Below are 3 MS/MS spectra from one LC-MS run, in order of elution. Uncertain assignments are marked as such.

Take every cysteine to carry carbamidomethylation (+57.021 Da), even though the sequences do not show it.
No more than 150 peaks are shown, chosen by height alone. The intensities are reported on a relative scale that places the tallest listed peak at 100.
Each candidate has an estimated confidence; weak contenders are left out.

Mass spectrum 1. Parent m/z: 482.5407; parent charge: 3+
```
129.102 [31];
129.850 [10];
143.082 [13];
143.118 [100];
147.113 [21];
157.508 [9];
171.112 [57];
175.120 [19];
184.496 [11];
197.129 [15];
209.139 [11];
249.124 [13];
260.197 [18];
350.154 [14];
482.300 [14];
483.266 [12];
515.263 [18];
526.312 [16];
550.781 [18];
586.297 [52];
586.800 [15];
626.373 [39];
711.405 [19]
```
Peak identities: -
Peptide candidates: no reliable match

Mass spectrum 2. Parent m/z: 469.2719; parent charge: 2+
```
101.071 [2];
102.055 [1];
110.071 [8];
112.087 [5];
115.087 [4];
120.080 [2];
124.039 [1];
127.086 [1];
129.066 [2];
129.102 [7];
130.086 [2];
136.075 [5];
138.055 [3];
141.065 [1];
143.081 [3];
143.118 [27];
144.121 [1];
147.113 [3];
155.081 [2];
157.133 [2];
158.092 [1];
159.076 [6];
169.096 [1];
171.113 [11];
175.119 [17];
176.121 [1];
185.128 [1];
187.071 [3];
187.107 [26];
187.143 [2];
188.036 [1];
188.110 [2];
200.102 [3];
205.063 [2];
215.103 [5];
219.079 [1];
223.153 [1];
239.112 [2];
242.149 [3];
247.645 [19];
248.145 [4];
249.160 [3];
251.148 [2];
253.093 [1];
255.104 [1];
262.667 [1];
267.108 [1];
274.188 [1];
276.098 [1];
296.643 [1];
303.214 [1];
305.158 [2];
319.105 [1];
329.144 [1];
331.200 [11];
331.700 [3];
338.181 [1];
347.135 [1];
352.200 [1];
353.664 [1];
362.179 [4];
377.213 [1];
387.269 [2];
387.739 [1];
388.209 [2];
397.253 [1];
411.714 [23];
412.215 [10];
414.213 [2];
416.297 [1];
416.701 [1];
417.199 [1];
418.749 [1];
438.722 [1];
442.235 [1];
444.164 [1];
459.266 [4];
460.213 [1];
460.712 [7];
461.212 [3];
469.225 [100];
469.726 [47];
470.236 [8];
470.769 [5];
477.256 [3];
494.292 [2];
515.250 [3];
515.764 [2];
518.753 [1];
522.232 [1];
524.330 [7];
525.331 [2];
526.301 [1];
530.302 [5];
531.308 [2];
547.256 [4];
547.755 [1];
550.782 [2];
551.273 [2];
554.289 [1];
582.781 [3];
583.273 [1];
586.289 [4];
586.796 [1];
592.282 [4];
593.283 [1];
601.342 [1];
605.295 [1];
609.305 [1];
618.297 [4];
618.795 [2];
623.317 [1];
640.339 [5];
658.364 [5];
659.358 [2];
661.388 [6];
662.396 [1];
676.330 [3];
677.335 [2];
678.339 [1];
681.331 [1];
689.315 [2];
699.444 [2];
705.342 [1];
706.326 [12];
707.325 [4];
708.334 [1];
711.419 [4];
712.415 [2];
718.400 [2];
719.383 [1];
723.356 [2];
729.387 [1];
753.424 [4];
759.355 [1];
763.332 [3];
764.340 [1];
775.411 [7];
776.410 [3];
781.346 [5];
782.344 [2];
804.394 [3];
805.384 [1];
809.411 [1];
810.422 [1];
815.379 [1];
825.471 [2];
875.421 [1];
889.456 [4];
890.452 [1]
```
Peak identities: -
Peptide candidates: unidentified

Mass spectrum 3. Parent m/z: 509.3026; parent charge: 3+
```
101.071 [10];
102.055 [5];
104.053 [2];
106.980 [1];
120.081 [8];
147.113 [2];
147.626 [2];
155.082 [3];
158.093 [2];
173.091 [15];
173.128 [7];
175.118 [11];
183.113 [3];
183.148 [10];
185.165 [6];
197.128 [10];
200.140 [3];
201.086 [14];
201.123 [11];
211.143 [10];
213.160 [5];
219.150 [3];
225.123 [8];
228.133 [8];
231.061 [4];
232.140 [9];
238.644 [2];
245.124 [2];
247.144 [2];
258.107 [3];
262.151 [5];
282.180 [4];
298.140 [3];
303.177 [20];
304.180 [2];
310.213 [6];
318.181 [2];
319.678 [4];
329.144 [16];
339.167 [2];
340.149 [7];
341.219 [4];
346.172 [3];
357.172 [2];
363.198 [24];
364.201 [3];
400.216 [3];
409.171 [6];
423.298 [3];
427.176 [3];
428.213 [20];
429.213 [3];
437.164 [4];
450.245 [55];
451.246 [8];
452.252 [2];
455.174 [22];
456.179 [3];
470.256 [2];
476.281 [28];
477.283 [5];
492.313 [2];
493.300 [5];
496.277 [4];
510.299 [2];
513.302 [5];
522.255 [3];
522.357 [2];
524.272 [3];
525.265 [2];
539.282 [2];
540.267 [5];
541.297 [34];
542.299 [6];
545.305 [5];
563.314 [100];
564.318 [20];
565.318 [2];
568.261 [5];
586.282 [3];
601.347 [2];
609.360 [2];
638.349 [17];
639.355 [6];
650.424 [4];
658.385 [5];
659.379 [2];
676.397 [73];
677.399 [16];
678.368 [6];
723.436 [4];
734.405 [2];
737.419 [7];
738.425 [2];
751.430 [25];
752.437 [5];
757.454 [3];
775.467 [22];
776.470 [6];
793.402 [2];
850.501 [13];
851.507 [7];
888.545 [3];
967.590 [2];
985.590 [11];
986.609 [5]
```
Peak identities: 101.071 Imm-Q | 102.055 Imm-E | 158.093 y1-17 | 173.091 a2 | 173.128 int LS-28 | 175.118 y1 | 183.113 int LS-18 | 183.148 int LP-28 | 185.165 int VL-28 | 200.140 int QV-28 | 201.086 b2 | 201.123 int LS | 211.143 int LP | 213.160 int VL | 228.133 int QV | 238.644 y4^2 | 245.124 y2-17 | 258.107 int EQ | 262.151 y2 | 310.213 int VLP | 329.144 b3 | 341.219 int QVL | 346.172 y3-17 | 363.198 y3 | 364.201 y3 iso1 | 400.216 a4 | 423.298 int VLPL | 428.213 b4 | 429.213 b4 iso1 | 470.256 int EQVL | 476.281 y4 | 477.283 y4 iso1 | 493.300 y9^2 | 513.302 a5 | 524.272 b5-17 | 541.297 b5 | 542.299 b5 iso1 | 545.305 y5-18 | 563.314 y5 | 564.318 y5 iso1 | 565.318 y5 iso2 | 638.349 b6 | 639.355 b6 iso1 | 658.385 y6-18 | 676.397 y6 | 677.399 y6 iso1 | 723.436 a7 | 734.405 b7-17 | 751.430 b7 | 752.437 b7 iso1 | 757.454 y7-18 | 775.467 y7 | 776.470 y7 iso1 | 850.501 b8 | 851.507 b8 iso1 | 888.545 y8 | 967.590 y9-18
Peptide candidates:
- AEQVLPLVLSLTSR, 0.99

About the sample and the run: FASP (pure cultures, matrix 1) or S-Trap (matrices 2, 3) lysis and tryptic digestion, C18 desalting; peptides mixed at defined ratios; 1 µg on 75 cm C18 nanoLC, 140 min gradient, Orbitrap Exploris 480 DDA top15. Peptides were generated by digestion with trypsin. MS2 spectra: HCD, acquired on Orbitrap Exploris 480.